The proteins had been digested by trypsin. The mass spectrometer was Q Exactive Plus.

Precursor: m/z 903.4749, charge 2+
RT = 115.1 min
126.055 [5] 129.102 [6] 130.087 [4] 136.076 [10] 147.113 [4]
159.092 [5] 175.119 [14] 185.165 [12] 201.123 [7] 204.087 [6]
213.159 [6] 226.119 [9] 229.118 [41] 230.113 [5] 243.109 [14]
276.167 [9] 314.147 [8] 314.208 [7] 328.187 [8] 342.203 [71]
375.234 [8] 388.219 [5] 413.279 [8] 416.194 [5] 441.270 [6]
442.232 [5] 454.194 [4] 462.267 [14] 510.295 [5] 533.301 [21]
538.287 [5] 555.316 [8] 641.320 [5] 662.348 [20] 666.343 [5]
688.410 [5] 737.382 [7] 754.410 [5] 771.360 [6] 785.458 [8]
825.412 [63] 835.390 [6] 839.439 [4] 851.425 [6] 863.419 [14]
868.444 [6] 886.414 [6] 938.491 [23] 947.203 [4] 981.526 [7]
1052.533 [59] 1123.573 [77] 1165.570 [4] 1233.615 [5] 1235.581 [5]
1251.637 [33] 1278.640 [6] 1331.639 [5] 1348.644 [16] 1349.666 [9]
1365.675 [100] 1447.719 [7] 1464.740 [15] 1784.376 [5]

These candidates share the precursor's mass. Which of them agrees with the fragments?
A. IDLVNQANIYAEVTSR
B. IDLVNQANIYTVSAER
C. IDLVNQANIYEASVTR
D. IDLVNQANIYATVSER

C, namely IDLVNQANIYEASVTR. Tally of matched b and y ions: 17 for A, 16 for B, 20 for C and 16 for D.

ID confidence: confident
Peak assignments:
- y12, 1365.675
- y10, 1123.573
- b3, 342.203
- y7, 825.412
- y9, 1052.533
- b2, 229.118
- y11, 1251.637
- y8, 938.491
- y5, 533.301
- y6, 662.348
- y12-NH3, 1348.644
- y13, 1464.740
- y1, 175.119
- y4, 462.267
- internal NQ, 243.109
- internal LV-CO, 185.165
- imm Y, 136.076
- y2, 276.167
- internal NQA, 314.147
- internal DLV, 328.187
- a4, 413.279
- y3, 375.234
- b5, 555.316
- y13-NH3, 1447.719
- b7-NH3, 737.382
- a3, 314.208
- b9, 981.526
- a2, 201.123
- internal LV, 213.159
- b8, 868.444
- b4, 441.270
- b8-NH3, 851.425
- b6-NH3, 666.343
- internal DLVN, 442.232
- b5-NH3, 538.287
- b7, 754.410
- y11-H2O, 1233.615